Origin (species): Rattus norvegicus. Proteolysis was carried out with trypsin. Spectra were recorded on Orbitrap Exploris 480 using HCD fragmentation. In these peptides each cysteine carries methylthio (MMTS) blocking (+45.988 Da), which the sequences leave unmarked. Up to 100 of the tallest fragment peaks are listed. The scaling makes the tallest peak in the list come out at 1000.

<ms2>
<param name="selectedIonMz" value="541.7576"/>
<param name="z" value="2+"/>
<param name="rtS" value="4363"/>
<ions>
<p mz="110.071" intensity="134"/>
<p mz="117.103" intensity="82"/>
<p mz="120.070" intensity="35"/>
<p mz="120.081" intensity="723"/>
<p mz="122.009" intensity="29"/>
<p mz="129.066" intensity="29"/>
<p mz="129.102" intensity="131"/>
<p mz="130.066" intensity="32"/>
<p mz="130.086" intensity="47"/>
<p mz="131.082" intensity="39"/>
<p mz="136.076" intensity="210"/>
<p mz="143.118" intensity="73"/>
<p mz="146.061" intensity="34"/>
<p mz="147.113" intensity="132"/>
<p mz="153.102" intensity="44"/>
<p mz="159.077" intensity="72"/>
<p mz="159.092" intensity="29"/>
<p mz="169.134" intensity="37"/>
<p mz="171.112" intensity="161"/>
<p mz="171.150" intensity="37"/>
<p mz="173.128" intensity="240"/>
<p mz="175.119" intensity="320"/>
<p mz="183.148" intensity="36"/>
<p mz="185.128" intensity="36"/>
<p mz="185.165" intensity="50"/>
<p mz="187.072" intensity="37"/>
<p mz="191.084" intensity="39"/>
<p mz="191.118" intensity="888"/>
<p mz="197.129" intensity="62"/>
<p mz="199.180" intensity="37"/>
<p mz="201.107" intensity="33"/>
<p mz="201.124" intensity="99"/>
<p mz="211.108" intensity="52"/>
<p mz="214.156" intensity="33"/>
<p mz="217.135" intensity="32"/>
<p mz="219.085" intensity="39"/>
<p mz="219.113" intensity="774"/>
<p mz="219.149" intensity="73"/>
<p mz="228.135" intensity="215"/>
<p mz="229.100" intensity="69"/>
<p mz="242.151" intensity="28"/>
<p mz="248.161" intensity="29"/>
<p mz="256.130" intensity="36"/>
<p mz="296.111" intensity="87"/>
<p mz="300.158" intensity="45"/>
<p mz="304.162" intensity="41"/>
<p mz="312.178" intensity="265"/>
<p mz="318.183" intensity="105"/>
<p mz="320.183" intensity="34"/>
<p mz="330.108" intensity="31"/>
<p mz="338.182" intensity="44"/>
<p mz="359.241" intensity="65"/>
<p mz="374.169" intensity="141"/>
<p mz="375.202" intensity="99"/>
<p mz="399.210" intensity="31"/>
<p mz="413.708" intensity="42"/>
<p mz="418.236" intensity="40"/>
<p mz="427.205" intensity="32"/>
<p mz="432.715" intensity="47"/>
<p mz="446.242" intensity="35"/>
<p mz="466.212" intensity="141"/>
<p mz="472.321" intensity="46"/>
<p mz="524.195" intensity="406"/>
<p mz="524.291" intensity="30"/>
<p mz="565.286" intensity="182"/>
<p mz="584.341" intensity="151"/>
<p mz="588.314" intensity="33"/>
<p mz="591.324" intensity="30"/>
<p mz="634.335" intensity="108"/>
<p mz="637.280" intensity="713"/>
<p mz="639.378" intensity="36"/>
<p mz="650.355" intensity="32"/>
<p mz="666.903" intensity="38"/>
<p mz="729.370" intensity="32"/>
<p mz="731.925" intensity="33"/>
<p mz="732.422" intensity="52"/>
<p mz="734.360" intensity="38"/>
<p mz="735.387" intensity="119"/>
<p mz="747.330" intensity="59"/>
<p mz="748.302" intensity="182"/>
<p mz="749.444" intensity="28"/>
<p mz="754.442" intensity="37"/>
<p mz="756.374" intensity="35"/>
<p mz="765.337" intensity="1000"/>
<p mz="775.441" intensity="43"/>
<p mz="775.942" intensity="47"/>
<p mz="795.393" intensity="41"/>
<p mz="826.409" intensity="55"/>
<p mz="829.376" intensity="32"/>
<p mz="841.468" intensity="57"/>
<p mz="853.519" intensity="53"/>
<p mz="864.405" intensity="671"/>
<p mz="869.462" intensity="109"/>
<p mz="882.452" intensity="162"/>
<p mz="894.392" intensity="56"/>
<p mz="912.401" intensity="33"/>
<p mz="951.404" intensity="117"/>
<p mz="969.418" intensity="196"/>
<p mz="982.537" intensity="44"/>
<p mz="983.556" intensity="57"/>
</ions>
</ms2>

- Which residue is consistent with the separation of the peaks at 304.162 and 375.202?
  Measured gap 71.040 versus residue mass 71.037: a match to alanine (A).

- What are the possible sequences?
    AFVQLCAER [high]

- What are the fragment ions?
  175.119 (y1); 304.162 (y2); 375.202 (y3); 524.195 (y4); 637.280 (y5); 765.337 (y6); 864.405 (y7); 219.113 (b2); 318.183 (b3); 446.242 (b4); 747.330 (y6-H2O); 748.302 (y6-NH3); 374.169 (y6-H2O++); 191.118 (a2); 214.156 (int QL-CO); 228.135 (int VQ); 242.151 (int QL); 120.081 (F immonium)

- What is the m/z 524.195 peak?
  The signal at m/z 524.195 corresponds to y4, namely the last 4 residues (CAER), charge 1+.